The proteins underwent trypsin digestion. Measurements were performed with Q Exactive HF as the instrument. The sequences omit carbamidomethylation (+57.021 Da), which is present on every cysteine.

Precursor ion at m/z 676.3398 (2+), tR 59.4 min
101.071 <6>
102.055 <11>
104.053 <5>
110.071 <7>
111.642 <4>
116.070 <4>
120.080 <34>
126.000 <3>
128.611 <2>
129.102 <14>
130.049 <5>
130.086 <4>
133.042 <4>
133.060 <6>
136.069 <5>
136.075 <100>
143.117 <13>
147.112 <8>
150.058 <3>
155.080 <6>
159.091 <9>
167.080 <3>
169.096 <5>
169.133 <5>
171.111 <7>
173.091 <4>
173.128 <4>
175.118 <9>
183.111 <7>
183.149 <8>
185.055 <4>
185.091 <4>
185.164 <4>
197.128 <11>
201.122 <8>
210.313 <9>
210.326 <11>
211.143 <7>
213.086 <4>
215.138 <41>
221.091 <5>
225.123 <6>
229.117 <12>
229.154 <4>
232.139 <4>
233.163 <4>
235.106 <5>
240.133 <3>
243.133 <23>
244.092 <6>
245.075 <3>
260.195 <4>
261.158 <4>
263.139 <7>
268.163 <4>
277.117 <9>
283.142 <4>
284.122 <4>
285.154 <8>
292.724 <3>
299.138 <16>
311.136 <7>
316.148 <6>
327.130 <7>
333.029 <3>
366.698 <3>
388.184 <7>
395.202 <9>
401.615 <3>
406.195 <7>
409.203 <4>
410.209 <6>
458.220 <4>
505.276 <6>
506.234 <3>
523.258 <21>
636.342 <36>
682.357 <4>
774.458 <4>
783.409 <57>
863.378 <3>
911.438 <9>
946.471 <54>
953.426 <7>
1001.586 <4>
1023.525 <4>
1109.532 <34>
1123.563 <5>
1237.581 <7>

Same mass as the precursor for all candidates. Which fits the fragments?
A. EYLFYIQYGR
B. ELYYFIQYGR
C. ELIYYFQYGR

Answer: B
Matching the b and y ions to the spectrum gives 7 for A, 10 for B and 7 for C.

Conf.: near certain
Explained peaks: 101.071: immonium Q, 102.055: a1, 120.080: immonium F, 136.075: immonium Y, 175.118: y1, 215.138: a2, 221.091: int(YG), 225.123: b2-H2O, 232.139: y2, 233.163: int(FI-CO), 243.133: b2, 261.158: int(FI), 283.142: int(YF-CO), 299.138: int(YY-CO), 311.136: int(YF), 327.130: int(YY), 388.184: b3-H2O, 395.202: y3, 406.195: b3, 506.234: y4-NH3, 523.258: y4, 636.342: y5, 783.409: y6, 946.471: y7, 1109.532: y8